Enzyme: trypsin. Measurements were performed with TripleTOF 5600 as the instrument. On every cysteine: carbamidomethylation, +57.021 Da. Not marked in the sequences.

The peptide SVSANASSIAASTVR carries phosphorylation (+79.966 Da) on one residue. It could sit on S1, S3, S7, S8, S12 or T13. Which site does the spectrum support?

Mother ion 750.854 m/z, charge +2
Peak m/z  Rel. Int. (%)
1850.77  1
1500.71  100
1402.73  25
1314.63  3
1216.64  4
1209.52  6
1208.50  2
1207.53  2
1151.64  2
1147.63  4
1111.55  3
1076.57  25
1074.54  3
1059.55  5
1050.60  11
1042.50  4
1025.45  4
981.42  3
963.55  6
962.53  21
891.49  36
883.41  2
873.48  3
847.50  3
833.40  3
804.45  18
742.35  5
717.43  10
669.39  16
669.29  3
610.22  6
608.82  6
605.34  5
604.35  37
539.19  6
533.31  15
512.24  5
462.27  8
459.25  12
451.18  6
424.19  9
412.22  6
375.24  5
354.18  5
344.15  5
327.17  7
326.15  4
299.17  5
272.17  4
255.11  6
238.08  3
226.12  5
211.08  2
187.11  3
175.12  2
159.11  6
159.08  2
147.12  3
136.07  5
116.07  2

S3 fits b(2) at 187.11 and y(13) at 1314.63; the alternative, S1, fails to. It is S3, and not S7, that fits y(9) at 891.49, y(10) at 962.53 and y(11) at 1076.57. A modification at S3 accounts for y(9) at 891.49, y(10) at 962.53 and y(11) at 1076.57, whereas one at S8 does not. The modification lies on S3, hence SVS[+79.9663]ANASSIAASTVR.

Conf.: 0.99
Peak labels: 159.08 (int(AS)); 159.11 (a(2)); 175.12 (y(1)); 187.11 (b(2)); 327.17 (b(4)-98); 375.24 (y(3)); 462.27 (y(4)); 512.24 (b(6)-98); 533.31 (y(5)); 539.19 (b(5)); 604.35 (y(6)); 608.82 (y(13)-98^2); 610.22 (b(6)); 717.43 (y(7)); 742.35 (prec-17^2); 804.45 (y(8)); 873.48 (y(9)-18); 891.49 (y(9)); 962.53 (y(10)); 1059.55 (y(11)-17); 1076.57 (y(11)); 1147.63 (y(12)); 1209.52 (b(13)-18); 1216.64 (y(13)-98); 1314.63 (y(13)); 1500.71 (prec)